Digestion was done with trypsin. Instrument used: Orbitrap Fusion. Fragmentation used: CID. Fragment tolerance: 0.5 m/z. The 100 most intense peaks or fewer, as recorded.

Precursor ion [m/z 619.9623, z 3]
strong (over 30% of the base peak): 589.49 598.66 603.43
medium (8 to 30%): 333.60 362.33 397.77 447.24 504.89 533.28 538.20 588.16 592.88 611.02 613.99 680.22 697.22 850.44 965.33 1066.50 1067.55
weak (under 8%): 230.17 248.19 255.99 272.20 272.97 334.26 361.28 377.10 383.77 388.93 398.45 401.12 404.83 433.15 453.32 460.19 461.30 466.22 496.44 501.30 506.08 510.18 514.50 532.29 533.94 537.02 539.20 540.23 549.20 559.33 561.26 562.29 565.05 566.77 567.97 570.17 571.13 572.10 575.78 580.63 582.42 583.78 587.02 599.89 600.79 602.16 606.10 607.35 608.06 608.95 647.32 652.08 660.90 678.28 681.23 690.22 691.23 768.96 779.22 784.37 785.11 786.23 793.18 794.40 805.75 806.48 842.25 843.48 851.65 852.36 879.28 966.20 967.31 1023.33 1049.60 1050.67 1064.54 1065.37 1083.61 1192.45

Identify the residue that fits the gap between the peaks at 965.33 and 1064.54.
The observed gap, 99.21, agrees with the residue mass of valine (V), 99.07.

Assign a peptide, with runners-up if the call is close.
(tmt)-NGHQGAVDGIDENM(ox)R
Assignment confidence: near certain

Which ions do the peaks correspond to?
333.60 b4++, 362.33 b5++, 397.77 b6++, 401.12 b2+, 447.24 b7++, 504.89 b8++, 538.20 b3+, 539.20 b3+ isotope, 588.16 y11-NH3++ or y11-H2O++, 589.49 b10++, 613.99 precursor-H2O+++, 647.32 b11++, 660.90 y12++, 680.22 y5+, 681.23 y5+ isotope, 850.44 y7+, 965.33 y8+, 966.20 y8+ isotope, 1064.54 y9+, 1192.45 y11+

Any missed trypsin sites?
Zero.

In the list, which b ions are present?
b2, b3, b4, b5, b6, b7, b8, b10 and b11.

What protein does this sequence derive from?
Amidohydrolase family protein (PAPYR_5732, A0ABQ8UP84), residues 167 to 181.